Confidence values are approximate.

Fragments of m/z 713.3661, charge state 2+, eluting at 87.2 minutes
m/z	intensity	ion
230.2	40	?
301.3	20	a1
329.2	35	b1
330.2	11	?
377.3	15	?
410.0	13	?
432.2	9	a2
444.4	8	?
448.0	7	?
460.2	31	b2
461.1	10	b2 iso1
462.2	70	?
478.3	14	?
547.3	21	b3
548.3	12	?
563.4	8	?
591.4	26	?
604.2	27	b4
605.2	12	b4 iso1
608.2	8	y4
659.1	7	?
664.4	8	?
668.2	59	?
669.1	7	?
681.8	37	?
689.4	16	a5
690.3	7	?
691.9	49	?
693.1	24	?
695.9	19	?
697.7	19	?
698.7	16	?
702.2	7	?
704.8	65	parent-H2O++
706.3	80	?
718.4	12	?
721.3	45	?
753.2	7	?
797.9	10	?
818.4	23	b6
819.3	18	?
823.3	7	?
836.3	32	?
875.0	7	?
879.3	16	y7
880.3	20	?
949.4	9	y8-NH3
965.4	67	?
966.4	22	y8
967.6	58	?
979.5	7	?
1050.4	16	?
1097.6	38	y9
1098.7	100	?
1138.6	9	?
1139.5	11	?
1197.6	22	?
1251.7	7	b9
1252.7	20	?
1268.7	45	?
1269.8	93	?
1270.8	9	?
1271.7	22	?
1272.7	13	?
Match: (+229.16)-VMSGITC(+57.02)C(+57.02)LR (99%)
Elemental formula: C55[13C]4H105N16[15N]O17S3 | Calculated mass: 1424.7141 Da | Precursor mass error: +2.5 ppm | Share of listed intensity explained: 23% | Bonds covered: 6 of 9 | Cleavage: one end was not made by the enzyme | Stretches of unproven order: I5-T6, C7-L9

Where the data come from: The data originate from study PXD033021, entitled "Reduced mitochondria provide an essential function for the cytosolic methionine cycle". Taxonomy: Paratrimastix pyriformis. The sample: material: cells; tmt channels: differential centrifugation subcellular fractions (LOPIT). The digestion used trypsin. MS/MS on Orbitrap Fusion, fragmentation by CID. The fragment scans are low resolution (about ±0.5 m/z).